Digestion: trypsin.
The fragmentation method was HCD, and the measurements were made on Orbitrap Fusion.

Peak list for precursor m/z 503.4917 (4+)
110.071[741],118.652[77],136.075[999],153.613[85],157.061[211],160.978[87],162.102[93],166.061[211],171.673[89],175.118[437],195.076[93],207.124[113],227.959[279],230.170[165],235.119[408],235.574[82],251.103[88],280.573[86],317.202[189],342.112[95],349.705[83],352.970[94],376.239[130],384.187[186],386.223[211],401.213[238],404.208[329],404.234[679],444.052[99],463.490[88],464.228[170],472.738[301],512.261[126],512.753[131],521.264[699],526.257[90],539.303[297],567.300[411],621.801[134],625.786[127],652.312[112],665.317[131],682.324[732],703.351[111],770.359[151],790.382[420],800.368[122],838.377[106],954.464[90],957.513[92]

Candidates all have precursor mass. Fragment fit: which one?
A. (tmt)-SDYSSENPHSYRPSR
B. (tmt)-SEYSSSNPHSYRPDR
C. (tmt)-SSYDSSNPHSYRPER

Answer C: (tmt)-SSYDSSNPHSYRPER.

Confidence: 99%
Ions assigned: y1 +R = 175.118; y3 +PE = 401.213; y6²⁺ +SYR = 404.208; y7²⁺ +H = 472.738; y8²⁺ +P = 521.264; y10²⁺ +SN = 621.801; y11²⁺ +S = 665.317; b1 +(tmt)-S = 317.202; b2 +S = 404.234; b3 +Y = 567.300; b4 +D = 682.324; y3-NH3 = 384.187; y5-NH3 = 703.351; y6-NH3 = 790.382; y7-NH3²⁺ = 464.228; y8-H2O²⁺ = 512.261; y8-NH3²⁺ = 512.753; b2-H2O = 386.223; b6-H2O = 838.377; a2 = 376.239; a3 = 539.303; PH-CO internal = 207.124; PH internal = 235.119; SY internal = 251.103; Imm-H = 110.071; Imm-Y = 136.075; tag ion = 230.170